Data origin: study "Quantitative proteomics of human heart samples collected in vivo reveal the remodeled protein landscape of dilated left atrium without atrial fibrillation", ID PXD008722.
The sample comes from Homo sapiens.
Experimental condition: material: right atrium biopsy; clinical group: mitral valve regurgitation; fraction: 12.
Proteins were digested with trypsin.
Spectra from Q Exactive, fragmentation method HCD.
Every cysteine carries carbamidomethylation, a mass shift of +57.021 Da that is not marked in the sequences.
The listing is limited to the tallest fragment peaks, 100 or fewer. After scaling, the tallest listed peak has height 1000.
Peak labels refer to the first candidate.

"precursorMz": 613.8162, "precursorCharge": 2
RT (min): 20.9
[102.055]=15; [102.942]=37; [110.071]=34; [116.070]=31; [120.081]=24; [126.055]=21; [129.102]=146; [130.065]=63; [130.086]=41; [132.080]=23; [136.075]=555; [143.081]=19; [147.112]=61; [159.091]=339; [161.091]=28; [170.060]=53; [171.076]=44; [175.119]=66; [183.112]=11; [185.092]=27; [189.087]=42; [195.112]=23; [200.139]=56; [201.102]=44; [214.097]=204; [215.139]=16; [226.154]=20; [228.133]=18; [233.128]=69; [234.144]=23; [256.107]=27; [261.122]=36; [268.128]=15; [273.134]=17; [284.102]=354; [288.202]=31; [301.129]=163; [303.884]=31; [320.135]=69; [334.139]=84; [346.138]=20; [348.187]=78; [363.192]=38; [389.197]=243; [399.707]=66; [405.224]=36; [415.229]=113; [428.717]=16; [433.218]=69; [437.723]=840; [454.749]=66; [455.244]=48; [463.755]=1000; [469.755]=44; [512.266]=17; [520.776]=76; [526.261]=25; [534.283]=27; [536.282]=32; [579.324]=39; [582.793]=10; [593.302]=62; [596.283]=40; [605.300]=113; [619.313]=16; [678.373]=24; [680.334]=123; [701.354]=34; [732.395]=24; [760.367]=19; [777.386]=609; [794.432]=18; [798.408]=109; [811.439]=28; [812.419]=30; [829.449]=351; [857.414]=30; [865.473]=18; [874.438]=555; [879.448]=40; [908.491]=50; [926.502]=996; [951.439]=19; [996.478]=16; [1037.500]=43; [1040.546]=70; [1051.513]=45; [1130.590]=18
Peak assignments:
129.102: y1-H2O
130.086: y1-NH3
147.112: y1
159.091: Imm-W
195.112: int. PP
234.144: y2
273.134: a2
284.102: b2-NH3
301.129: b2
348.187: y4
415.229: y8^2
454.749: y9-H2O^2
455.244: y9-NH3^2
463.755: y9^2
512.266: y10-NH3^2
520.776: y10^2
579.324: int. PPLRD
605.300: p-NH3^2
619.313: y6
732.395: y7
811.439: y8-H2O
812.419: y8-NH3
829.449: y8
879.448: b7
908.491: y9-H2O
926.502: y9
1040.546: y10
Peptide matches: {"WNPPLRDGGSK": 0.99}
Formula: C54H83N17O16 | Monoisotopic mass: 1225.6204 Da | Intensity explained: 46% | Cleavages seen: 8 of 10 | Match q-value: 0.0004 | Order taken from the database: R6-D7